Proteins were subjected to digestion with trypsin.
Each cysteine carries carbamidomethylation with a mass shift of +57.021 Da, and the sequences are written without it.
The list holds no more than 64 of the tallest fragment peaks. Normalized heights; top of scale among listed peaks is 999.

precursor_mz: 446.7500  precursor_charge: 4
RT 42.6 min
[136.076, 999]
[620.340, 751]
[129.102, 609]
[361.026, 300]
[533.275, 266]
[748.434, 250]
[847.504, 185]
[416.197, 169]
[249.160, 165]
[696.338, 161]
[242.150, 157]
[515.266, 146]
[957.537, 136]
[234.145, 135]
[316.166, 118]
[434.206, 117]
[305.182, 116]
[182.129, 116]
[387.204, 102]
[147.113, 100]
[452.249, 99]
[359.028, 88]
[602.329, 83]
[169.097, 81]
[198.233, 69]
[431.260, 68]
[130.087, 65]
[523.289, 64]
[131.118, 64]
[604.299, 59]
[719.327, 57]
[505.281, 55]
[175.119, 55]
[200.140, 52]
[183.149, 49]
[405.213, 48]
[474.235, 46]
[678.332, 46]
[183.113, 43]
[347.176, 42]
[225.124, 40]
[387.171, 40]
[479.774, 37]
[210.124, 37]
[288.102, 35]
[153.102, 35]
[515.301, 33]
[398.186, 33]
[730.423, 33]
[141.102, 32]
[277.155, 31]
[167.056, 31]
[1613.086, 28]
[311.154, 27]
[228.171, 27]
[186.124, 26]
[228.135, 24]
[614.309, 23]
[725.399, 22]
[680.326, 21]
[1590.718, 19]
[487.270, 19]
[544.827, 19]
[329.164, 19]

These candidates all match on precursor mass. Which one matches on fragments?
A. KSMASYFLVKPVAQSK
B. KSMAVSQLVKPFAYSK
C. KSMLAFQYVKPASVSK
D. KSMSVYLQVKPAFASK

Result: D, KSMSVYLQVKPAFASK. Per candidate, the matched b and y ions number 3 for A, 3 for B, 3 for C and 14 for D.

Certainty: secure
What each peak is: 129.102 is y(1)-H2O | 130.087 is y(1)-NH3 | 136.076 is Imm-Y | 141.102 is internal-PA-CO | 147.113 is y(1) | 169.097 is internal-PA | 200.140 is internal-QV-CO | 228.135 is internal-QV | 228.171 is internal-VK | 234.145 is y(2) | 242.150 is internal-LQ | 249.160 is internal-YL-CO | 277.155 is internal-YL | 305.182 is y(3) | 316.166 is internal-PAF | 329.164 is b(3)-H2O | 347.176 is b(3) | 387.204 is internal-PAFA | 405.213 is b(7)^2+ | 416.197 is b(4)-H2O | 434.206 is b(4) | 452.249 is y(4) | 474.235 is internal-PAFAS | 479.774 is y(9)-NH3^2+ | 505.281 is y(5)-H2O | 515.266 is b(5)-H2O | 523.289 is y(5) | 533.275 is b(5) | 544.827 is y(10)^2+ | 602.329 is y(6)-H2O | 620.340 is y(6) | 678.332 is b(6)-H2O | 696.338 is b(6) | 730.423 is y(7)-H2O | 748.434 is y(7) | 847.504 is y(8)